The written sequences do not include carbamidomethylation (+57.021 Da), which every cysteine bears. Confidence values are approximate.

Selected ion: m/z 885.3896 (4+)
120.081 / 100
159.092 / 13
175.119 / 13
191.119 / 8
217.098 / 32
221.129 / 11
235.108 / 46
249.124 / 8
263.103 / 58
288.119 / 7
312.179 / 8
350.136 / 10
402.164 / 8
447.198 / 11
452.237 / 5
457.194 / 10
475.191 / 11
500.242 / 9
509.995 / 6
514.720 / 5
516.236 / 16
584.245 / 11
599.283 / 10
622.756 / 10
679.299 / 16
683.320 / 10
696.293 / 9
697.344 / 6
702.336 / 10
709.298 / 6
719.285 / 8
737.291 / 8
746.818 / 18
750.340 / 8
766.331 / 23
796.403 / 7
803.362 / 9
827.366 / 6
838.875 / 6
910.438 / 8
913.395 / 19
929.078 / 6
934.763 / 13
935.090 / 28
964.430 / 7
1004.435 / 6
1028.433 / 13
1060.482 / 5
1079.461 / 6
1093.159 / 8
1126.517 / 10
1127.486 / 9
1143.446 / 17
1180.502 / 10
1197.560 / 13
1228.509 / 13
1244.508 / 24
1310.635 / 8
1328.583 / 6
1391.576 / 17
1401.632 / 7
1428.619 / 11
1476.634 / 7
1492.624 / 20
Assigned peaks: 175.119 (y_1), 312.179 (y_2), 516.236 (y_4), 679.299 (y_5), 766.331 (y_6), 913.395 (y_7), 1028.433 (y_8), 514.720 (y_8²⁺), 1143.446 (y_9), 1244.508 (y_10), 622.756 (y_10²⁺), 1391.576 (y_11), 696.293 (y_11²⁺), 1492.624 (y_12), 746.818 (y_12²⁺), 803.362 (y_13²⁺), 838.875 (y_14²⁺), 1060.482 (y_18²⁺), 1401.632 (y_24²⁺), 934.763 (y_24³⁺), 263.103 (b_2), 350.136 (b_3), 737.291 (b_7), 452.237 (y_4-CH4SO), 702.336 (y_6-CH4SO), 964.430 (y_8-CH4SO), 1079.461 (y_9-CH4SO), 1180.502 (y_10-CH4SO), 1428.619 (y_12-CH4SO), 719.285 (b_7-H2O), 235.108 (a_2), 709.298 (a_7), 221.129 (TF-CO internal), 249.124 (TF internal), 288.119 (SEA internal), 402.164 (NSEA internal), 584.245 (PSFHD internal), 683.320 (PSFHDV internal), 120.081 (immonium F), 159.092 (immonium W), 935.090 (y_24³⁺ M+1)
Match: FDSGSGWPSFHDVINSEAITFTDDFSYGM[+15.9949]HR (confidence 0.99)
Modified residues: oxidation on M29
Formula: C158H216N40O52S
Calculated monoisotopic mass: 3537.5208 Da
Explained intensity: 75%
Protein: Methionine-R-sulfoxide reductase B3 (MSRB3, Q8IXL7)
Residues: 100-130
Protein's organism: Homo sapiens
Order not fixed by the main ion series: F1-D2, G4-W7, P8-V13, I14-E17, G28-M29

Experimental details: Sample: Homo sapiens. Peptides were generated by digestion with trypsin. The fragments were produced by HCD.